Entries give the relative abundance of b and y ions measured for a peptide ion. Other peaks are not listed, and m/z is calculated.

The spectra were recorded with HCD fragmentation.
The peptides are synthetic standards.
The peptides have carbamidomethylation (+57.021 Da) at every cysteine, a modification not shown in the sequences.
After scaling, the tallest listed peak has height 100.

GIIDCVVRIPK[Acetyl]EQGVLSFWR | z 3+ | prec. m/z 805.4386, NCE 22
694.870: 100% y11²⁺; 1066.059: 82% y17²⁺; 829.462: 67% y13²⁺; 1026.576: 60% b9; 878.996: 54% y14²⁺
864.473: 40% y7; 708.383: 37% y5; 853.967: 32% b15²⁺; 1008.546: 31% y16²⁺; 1122.602: 31% y18²⁺
804.432: 28% b14²⁺; 595.299: 27% y4; 751.412: 25% y12²⁺; 913.492: 22% b8; 928.531: 22% y15²⁺
775.922: 19% b13²⁺; 457.250: 18% b8²⁺; 757.391: 18% b7; 910.509: 16% b16²⁺; 1388.732: 16% y11
711.892: 14% b12²⁺; 647.371: 13% b11²⁺; 992.531: 13% y8; 1121.574: 13% y9; 284.197: 11% b3
171.113: 10% b2; 658.323: 10% b6; 508.267: 9% y3; 807.451: 9% y6; 399.224: 7% b4
954.025: 6% b17²⁺; 361.198: 5% y2; 513.792: 5% b9²⁺; 559.254: 5% b5; 175.119: 4% y1
562.318: 4% b10²⁺; 1123.629: 4% b10; 1422.777: 4% b12; 496.769: 2% y8²⁺; 561.291: 2% y9²⁺
1291.679: 2% y10

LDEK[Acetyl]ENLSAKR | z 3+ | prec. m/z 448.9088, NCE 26
616.318: 100% y10²⁺; 558.804: 38% y9²⁺; 494.283: 27% y8²⁺; 461.283: 26% y4; 229.118: 14% b2
817.453: 12% y7; 688.410: 10% y6; 374.251: 7% y3; 409.230: 7% y7²⁺; 574.367: 7% y5
175.119: 6% y1; 771.352: 5% b6; 303.214: 3% y2; 344.709: 3% y6²⁺; 231.145: 2% y4²⁺
287.687: 2% y5²⁺; 528.266: 2% b4; 657.309: 2% b5; 987.558: 2% y8; 358.161: 1% b3

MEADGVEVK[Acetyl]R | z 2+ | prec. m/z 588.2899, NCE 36
729.425: 100% y6; 915.489: 95% y8; 261.090: 69% b2; 573.336: 64% y4; 844.452: 48% y7
444.293: 29% y3; 175.119: 25% y1; 1044.532: 21% y9; 672.404: 15% y5; 345.224: 13% y2
332.127: 12% b3; 447.154: 3% b4; 504.176: 1% b5

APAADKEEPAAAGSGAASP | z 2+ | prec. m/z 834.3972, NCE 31
203.103: 100% y2; 812.378: 20% b8; 1465.692: 19% b17; 1051.505: 12% b11; 1122.543: 12% b12
240.134: 10% b3; 526.256: 9% b11²⁺; 980.468: 9% b10; 169.097: 8% b2; 590.286: 8% b13²⁺
733.350: 8% b17²⁺; 561.775: 7% b12²⁺; 311.171: 6% b4; 683.336: 6% b7; 697.831: 6% b16²⁺
856.416: 5% y11; 426.198: 4% b5; 554.293: 4% b6; 274.140: 3% y3; 490.738: 3% b10²⁺
662.312: 3% b15²⁺; 1179.564: 3% b13; 546.252: 2% y7; 909.431: 2% b9; 1394.655: 2% b16

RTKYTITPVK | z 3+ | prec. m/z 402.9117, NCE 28
444.282: 100% y4; 343.234: 99% y3; 147.113: 74% y1; 386.251: 62% b3; 658.413: 57% y6
481.277: 47% b8²⁺; 557.366: 45% y5; 432.751: 30% b7²⁺; 275.161: 27% b4²⁺; 549.314: 23% b4
650.362: 20% b5; 325.685: 18% b5²⁺; 530.811: 17% b9²⁺; 246.181: 14% y2; 864.494: 13% b7
382.227: 11% b6²⁺; 258.156: 10% b2; 821.477: 10% y7; 763.446: 8% b6; 411.242: 6% y7²⁺
222.644: 4% y4²⁺; 172.121: 3% y3²⁺; 329.710: 3% y6²⁺; 193.629: 1% b3²⁺; 279.186: 1% y5²⁺

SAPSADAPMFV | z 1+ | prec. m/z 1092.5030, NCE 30
493.248: 100% y4; 265.155: 48% y2; 934.434: 25% y9; 396.195: 18% y3; 600.262: 15% b7
564.285: 13% y5; 529.225: 12% b6; 256.129: 11% b3; 414.198: 10% b5